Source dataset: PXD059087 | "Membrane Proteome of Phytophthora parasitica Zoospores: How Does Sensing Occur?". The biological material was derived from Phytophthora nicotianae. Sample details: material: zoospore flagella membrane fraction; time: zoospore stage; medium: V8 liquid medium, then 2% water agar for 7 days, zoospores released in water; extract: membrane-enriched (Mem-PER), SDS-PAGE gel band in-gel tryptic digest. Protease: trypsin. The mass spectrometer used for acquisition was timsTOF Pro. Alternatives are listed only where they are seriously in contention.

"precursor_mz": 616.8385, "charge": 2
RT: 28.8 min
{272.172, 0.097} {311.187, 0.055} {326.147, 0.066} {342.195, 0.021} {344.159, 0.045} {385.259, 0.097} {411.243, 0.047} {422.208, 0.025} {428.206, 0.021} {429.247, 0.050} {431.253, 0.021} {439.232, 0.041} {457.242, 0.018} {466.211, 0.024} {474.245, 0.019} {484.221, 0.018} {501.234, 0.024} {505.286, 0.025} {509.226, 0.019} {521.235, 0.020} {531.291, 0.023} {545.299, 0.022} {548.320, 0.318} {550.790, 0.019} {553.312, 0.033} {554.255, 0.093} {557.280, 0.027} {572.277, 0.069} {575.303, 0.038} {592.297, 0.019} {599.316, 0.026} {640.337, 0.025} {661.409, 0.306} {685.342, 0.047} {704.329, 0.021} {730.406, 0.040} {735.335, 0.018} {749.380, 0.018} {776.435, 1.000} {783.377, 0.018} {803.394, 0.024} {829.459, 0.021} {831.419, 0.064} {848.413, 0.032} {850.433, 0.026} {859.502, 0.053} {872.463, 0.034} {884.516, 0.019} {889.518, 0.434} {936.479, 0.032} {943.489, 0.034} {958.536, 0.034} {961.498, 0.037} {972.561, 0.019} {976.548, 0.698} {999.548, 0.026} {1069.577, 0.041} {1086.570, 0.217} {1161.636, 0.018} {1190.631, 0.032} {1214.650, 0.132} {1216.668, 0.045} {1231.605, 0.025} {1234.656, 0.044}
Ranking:
  AGQSIDIYIPR 0.99
PTMs: none | Precursor mass error: +5.2 ppm | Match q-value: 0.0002 | Organism: Phytophthora nicotianae | Termini: one end was not made by the enzyme
What each peak is: 776.435 y6, 976.548 y8, 889.518 y7, 548.320 y4, 661.409 y5, 272.172 y2, 385.259 y3, 554.255 b6-H2O, 572.277 b6, 326.147 b4-H2O, 429.247 a5, 685.342 b7, 344.159 b4, 439.232 b5-H2O, 961.498 b9, 943.489 b9-H2O, 958.536 y8-H2O, 848.413 b8, 531.291 y4-NH3, 457.242 b5, 1161.636 y10